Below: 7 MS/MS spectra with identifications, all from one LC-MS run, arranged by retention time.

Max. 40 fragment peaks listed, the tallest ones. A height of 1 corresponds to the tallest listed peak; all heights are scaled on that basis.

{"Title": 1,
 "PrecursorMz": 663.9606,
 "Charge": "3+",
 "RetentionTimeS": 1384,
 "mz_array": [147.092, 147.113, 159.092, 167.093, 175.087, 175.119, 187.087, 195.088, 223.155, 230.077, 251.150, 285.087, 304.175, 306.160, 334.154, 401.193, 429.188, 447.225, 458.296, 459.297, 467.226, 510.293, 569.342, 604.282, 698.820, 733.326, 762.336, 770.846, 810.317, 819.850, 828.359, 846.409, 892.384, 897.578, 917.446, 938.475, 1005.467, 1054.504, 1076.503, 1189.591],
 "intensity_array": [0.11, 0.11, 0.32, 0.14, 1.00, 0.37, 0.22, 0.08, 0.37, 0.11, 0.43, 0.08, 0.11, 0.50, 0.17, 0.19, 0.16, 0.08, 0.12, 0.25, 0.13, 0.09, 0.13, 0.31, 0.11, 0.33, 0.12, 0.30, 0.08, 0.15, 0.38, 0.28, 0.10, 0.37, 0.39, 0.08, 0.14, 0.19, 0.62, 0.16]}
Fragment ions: 175.119 y1 +R; 467.226 y3 +YE; 604.282 y4 +H; 733.326 y5 +E; 846.409 y6 +I; 917.446 y7 +A; 1054.504 y8 +H; 698.820 y12++; 770.846 y14++ +GS; 828.359 y15++ +D; 334.154 b2 +FW; 762.336 y14-NH3++; 819.850 y15-NH3++; 306.160 a2; 159.092 immonium W
Top candidate: FWDGSGGNNHAIEHYER at M+1
Confidence: 0.99
Alternative assignments: none in contention
Modified residues: none | Calculated mass: 1987.8561 Da | Explained intensity: 43% | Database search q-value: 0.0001 | Organism: Echinococcus multilocularis

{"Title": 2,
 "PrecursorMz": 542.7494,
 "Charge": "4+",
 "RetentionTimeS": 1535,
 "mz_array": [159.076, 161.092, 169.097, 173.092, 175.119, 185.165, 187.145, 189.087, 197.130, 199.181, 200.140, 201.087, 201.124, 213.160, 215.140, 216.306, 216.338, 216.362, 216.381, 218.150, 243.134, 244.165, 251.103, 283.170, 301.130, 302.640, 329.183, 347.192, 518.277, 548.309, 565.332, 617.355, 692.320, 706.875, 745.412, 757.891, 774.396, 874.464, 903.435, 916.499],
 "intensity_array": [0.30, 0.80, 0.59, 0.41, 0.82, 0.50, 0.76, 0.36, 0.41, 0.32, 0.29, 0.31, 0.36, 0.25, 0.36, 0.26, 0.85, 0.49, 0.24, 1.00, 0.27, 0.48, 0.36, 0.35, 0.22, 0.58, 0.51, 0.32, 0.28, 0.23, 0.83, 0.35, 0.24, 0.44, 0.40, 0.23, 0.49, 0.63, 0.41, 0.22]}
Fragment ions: 218.150 y2 +AK; 347.192 y3 +E; 774.396 y7; 903.435 y8 +E; 189.087 b2 +TS; 200.140 y2-H2O; 201.124 y2-NH3; 329.183 y3-H2O; 161.092 a2
Top candidate: TSAEYHQFYHEANEIEAK at M+1
Confidence: 0.90
Alternative assignments: none in contention
Modified residues: none | Calculated mass: 2165.9654 Da | Explained intensity: 26% | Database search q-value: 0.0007 | Organism: Echinococcus multilocularis

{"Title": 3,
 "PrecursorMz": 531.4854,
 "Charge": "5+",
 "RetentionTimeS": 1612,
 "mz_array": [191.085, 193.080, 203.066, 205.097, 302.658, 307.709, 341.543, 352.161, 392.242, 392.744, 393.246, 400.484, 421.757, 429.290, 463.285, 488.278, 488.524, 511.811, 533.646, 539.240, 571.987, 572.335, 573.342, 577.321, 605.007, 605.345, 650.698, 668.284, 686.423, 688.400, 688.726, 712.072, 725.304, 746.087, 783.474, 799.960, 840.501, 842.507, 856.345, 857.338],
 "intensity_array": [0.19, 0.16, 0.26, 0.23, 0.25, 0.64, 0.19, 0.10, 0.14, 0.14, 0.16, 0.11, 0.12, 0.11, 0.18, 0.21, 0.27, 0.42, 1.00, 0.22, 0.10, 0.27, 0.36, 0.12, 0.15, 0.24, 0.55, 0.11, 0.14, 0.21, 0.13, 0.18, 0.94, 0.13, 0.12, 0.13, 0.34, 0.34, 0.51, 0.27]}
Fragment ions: 307.709 y5++; 463.285 y8++ +PVD; 511.811 y9++ +P; 341.543 y9+++; 799.960 y14++; 533.646 y14+++; 571.987 y15+++ +D; 605.007 y16+++ +V; 650.698 y17+++ +H; 688.400 y18+++ +I; 712.072 y19+++ +A; 203.066 b2 +SD; 352.161 internal-HVD; 605.345 y16+++ M+1
Top candidate: SDNTTAIHVDVRPSHPPVDVAIRR at M+1
Confidence: 0.90
Alternative assignments: none in contention
Modified residues: none | Calculated mass: 2651.3892 Da | Explained intensity: 42% | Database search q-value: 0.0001 | Organism: Echinococcus multilocularis

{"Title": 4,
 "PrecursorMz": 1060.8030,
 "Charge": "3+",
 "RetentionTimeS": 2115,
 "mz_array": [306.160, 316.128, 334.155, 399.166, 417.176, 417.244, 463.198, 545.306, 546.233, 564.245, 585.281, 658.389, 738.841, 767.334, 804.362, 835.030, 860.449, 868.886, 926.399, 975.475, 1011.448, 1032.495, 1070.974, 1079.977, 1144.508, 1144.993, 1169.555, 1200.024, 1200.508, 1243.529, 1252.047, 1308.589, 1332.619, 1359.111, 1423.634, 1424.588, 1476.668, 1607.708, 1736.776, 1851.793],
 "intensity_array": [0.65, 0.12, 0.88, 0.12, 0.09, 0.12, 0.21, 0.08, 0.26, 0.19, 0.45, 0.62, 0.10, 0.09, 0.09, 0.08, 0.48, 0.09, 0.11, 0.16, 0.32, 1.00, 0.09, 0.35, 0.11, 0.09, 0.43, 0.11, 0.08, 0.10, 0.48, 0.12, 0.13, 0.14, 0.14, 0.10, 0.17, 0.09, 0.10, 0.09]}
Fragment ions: 417.244 y3 +LER; 545.306 y4 +Q; 658.389 y5 +L; 860.449 y7 +SD; 975.475 y8 +D; 1032.495 y9 +G; 1169.555 y10 +H; 585.281 y10++; 1332.619 y11 +Y; 1476.668 y13 +GS; 738.841 y13++; 1607.708 y14 +M; 804.362 y14++; 868.886 y15++ +E; 1851.793 y16 +D; 926.399 y16++; 1011.448 y18++ +GI; 1079.977 y19++ +H; 1144.508 y20++ +E; 1252.047 y22++ +SQ; 1308.589 y23++ +I; 1359.111 y24++ +T; 1423.634 y25++ +E; 334.155 b2 +FW; 463.198 b3 +E; 564.245 b4 +T; 1070.974 y19-H2O++; 1200.024 y21-NH3++; 1243.529 y22-NH3++; 546.233 b4-H2O; 306.160 a2; 316.128 internal-WE; 399.166 internal-WET-H2O; 417.176 internal-WET
Top candidate: FWETISQEHGIDEMGSYHGDSDLQLER at M+1
Confidence: 0.99
Alternative assignments: none in contention
Modified residues: none | Calculated mass: 3178.3938 Da | Explained intensity: 94% | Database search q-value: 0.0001 | Organism: Echinococcus multilocularis

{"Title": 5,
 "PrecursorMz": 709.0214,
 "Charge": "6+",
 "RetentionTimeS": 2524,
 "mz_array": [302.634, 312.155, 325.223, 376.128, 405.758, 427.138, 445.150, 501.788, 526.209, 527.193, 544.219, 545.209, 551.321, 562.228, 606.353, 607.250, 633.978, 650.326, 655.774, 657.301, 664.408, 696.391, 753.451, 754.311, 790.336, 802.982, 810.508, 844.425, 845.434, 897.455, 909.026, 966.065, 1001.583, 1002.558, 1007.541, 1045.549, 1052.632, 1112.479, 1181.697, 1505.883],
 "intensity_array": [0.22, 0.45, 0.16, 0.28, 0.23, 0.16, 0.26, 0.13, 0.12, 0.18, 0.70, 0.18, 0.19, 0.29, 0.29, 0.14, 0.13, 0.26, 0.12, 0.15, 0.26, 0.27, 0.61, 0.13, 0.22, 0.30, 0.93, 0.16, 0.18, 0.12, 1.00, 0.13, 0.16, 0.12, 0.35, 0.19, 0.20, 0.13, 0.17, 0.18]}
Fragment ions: 810.508 y7; 405.758 y7++; 1052.632 y9 +LE; 1505.883 y13; 753.451 y13++; 802.982 y14++ +V; 909.026 y16++ +PD; 606.353 y16+++; 376.128 b3 +C(cam)NT; 562.228 b5 +SV; 790.336 b7 +LD; 445.150 b4-H2O; 544.219 b5-H2O; 545.209 b5-NH3; 657.301 b6-H2O; 312.155 internal-PDV; 325.223 internal-PVK; 551.321 internal-PPKEV; 607.250 internal-PQDHE; 696.391 internal-PVKELE; 754.311 internal-PQDHEF
Top candidate: C(cam)NTSVLDEADTPQDHEFWTALPDVPVKELEPPKEVIK at M+2
Confidence: 0.90
Alternative assignments: none in contention
Modified residues: carbamidomethylation on C1 | Calculated mass: 4246.0780 Da | Explained intensity: 69% | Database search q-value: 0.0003

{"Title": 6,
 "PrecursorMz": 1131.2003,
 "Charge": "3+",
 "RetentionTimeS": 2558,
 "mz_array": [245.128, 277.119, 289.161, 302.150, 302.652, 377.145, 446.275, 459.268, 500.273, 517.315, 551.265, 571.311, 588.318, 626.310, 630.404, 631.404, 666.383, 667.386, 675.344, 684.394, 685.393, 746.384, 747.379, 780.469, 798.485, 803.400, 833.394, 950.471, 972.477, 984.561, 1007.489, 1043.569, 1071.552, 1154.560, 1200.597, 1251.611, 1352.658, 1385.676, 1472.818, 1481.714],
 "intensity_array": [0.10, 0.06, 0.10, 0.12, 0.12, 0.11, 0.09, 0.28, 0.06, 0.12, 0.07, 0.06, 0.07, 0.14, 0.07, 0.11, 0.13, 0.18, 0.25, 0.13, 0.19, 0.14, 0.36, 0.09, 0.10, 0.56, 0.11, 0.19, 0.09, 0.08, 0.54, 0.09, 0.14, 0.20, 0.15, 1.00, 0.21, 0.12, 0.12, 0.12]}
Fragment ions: 289.161 y2 +NR; 459.268 y4 +GI; 588.318 y5 +E; 675.344 y6 +S; 746.384 y7 +A; 803.400 y8 +G; 950.471 y9 +F; 1007.489 y10 +G; 1154.560 y11 +F; 1251.611 y12 +P; 626.310 y12++; 1352.658 y13 +T; 1481.714 y14 +E; 747.379 b7; 972.477 b9 +PQ; 1071.552 b10 +V; 1200.597 b11 +E; 1385.676 b14 +GGA; 1043.569 a10; 245.128 internal-PF; 277.119 internal-FE; 302.150 internal-PFG; 377.145 internal-FDN
Top candidate: VGSEAFRPQVEGGAFDNFETPFGFGASEGINR at M+2
Confidence: 0.95
Alternative assignments: none in contention
Modified residues: none | Calculated mass: 3388.5749 Da | Explained intensity: 74% | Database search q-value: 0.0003 | Organism: Echinococcus multilocularis

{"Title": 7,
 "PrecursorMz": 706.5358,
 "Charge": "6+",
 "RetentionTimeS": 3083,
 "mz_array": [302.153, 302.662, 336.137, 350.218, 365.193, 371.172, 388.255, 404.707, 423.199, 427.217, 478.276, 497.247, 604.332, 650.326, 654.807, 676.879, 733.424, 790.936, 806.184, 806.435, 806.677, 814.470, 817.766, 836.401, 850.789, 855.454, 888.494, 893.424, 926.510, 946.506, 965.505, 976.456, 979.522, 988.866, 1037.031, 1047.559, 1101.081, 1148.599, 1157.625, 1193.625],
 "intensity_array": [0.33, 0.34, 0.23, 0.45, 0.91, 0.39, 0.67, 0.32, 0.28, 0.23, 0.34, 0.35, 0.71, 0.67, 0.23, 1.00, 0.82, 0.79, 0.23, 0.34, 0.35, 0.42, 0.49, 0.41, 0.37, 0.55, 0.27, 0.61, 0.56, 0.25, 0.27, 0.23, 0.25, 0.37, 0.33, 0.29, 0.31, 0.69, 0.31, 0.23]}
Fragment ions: 388.255 y3 +LQK; 604.332 y5 +TD; 814.470 y7 +PI; 676.879 y12++; 733.424 y13++ +L; 790.936 y14++ +D; 855.454 y15++ +E; 979.522 y17++ +TF; 1037.031 y18++ +D; 1101.081 y19++ +K; 1157.625 y20++ +L; 817.766 y21+++ +H; 850.789 y22+++ +V; 888.494 y23+++ +I; 988.866 y26+++ +GML; 365.193 b3 +LNH; 478.276 b4 +L; 650.326 b6 +GD; 836.401 b7 +W; 893.424 b8 +G; 1148.599 y20-H2O++; 976.456 b9-H2O; 654.807 b12-H2O++; 302.153 internal-GML; 336.137 internal-FGM; 350.218 internal-IVH; 423.199 internal-HLGD; 427.217 internal-PITD
Top candidate: LNHLGDWGTQFGMLIVHLKDTFEDLGDRPLPITDLQK at M+1
Confidence: 0.95
Alternative assignments: none in contention
Modified residues: none | Calculated mass: 4232.1728 Da | Explained intensity: 77% | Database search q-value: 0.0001 | Organism: Echinococcus multilocularis

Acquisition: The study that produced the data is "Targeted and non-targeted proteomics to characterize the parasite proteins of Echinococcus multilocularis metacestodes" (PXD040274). Species: Echinococcus multilocularis. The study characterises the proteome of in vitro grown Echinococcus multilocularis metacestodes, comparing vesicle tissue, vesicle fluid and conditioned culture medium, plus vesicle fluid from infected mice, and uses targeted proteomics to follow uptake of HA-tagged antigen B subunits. The sample: material: metacestode vesicle tissue; method: nanoLC C18, Q Exactive, data-dependent label-free. Digestion protease: trypsin. Method used for fragmentation: HCD.